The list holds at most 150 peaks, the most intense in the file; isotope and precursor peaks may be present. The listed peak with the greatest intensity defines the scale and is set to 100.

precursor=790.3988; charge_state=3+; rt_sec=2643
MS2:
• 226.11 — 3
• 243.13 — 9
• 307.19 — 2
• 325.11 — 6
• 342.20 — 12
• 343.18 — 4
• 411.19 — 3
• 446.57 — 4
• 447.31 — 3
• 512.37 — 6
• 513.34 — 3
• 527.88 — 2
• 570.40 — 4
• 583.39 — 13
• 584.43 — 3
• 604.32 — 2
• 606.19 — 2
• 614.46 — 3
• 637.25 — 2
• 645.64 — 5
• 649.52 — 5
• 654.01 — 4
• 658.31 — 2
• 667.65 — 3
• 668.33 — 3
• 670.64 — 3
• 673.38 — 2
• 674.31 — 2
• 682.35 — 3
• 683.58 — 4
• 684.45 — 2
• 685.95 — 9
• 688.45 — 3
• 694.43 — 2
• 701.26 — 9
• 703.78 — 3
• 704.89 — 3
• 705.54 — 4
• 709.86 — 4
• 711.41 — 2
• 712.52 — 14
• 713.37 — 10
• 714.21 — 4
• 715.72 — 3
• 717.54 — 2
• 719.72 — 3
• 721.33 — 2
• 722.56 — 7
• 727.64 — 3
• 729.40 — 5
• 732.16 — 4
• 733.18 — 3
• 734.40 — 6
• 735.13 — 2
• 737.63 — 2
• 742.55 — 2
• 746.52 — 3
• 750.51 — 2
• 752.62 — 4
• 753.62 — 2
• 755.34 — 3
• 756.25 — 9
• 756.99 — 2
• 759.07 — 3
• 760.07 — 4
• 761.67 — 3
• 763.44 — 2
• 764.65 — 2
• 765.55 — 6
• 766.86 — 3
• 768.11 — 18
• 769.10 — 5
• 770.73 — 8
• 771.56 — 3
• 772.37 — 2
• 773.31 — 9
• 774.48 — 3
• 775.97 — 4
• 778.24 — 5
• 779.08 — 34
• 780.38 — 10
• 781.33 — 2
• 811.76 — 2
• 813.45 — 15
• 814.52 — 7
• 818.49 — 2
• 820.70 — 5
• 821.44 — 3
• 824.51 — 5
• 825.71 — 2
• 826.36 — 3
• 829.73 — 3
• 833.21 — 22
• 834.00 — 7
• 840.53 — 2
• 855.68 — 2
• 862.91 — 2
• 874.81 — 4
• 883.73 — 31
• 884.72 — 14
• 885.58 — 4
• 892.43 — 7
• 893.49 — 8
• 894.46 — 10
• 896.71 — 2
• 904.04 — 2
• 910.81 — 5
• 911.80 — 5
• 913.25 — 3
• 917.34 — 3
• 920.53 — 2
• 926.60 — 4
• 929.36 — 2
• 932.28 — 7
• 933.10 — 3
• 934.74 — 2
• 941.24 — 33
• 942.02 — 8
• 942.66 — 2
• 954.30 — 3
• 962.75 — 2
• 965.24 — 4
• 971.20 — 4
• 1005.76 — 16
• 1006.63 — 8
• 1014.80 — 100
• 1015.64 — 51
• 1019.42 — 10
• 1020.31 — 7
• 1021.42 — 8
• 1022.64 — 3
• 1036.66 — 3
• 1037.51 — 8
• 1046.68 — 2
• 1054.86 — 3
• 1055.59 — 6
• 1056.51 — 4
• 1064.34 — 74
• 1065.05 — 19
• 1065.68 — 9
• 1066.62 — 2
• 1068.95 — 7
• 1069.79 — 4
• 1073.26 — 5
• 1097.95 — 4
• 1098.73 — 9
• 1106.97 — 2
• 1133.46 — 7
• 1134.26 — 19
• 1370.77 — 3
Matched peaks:
m/z 1014.80: y17^2
m/z 1064.34: y18^2
m/z 779.08: b13^2
m/z 941.24: y16^2
m/z 883.73: y15^2
m/z 833.21: y14^2
m/z 1005.76: y17-H2O^2
m/z 813.45: y7
m/z 712.52: y6
m/z 583.39: y5
m/z 342.20: b3
m/z 243.13: b2
m/z 814.52: y7 13C
m/z 512.37: y4
m/z 926.60: y8
m/z 584.43: y5 13C
m/z 513.34: y4 13C
m/z 411.19: y3
m/z 604.32: b5
Candidate: NQVFDTPERVEQLTEATVHR 0.99
Precursor mass error: -1.1 ppm | Bonds covered: 11 of 19 | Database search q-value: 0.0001 | Protein: Uncharacterized protein (Tb10.26.1000, Q389N4) | Organism: Trypanosoma brucei | Observed mass: 2368.175 Da | Order not shown by the fragments: N1-Q2, P7-Q12, V18-R20

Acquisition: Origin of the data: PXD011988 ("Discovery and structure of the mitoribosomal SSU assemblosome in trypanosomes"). Species of origin: Trypanosoma brucei brucei TREU927. Affinity-purified small subunit assembly intermediate of the Trypanosoma brucei mitochondrial ribosome was analysed by LC-MS/MS to inventory mitoribosomal proteins and maturation factors. The inventory supported a cryo-EM structure. No comparison groups are designed. Recorded for this sample: strain: TREU927; material: affinity-purified mitoribosomal small subunit assembly intermediate. Enzyme used for proteolysis: trypsin. Measured on LTQ Orbitrap Elite. Fragment masses are of low resolution, good to about 0.5 m/z.